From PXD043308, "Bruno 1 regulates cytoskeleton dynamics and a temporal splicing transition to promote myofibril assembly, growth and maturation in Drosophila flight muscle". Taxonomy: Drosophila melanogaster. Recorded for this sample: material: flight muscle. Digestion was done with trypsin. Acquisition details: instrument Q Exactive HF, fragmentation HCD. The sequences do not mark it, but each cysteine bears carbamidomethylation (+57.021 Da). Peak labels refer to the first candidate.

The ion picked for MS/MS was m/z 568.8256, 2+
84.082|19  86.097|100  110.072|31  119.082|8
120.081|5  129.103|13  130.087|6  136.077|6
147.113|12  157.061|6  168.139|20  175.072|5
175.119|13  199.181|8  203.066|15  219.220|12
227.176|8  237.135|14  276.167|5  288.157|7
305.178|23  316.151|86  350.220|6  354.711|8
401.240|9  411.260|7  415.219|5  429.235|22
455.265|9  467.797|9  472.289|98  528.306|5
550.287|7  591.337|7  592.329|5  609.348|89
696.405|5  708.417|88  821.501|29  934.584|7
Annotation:
86.097 → imm L/I
110.072 → imm H
175.072 → a2
175.119 → y1
199.181 → internal LI-CO
203.066 → b2
227.176 → internal LI
237.135 → internal VH
276.167 → y2
288.157 → a3
305.178 → y5 2+
316.151 → b3
350.220 → internal IVH
354.711 → y6 2+
401.240 → a4
429.235 → b4
455.265 → y4-NH3
467.797 → y8 2+
472.289 → y4
528.306 → b5
591.337 → y5-H2O
609.348 → y5
708.417 → y6
821.501 → y7
934.584 → y8
Best hit: SDLIVHPVTR
Assignment confidence: 99%
PTMs: none; Calculated mass: 1135.6350 Da; Error: +1.5 ppm; Intensity explained: 84%; Backbone bonds with an ion: 7 of 9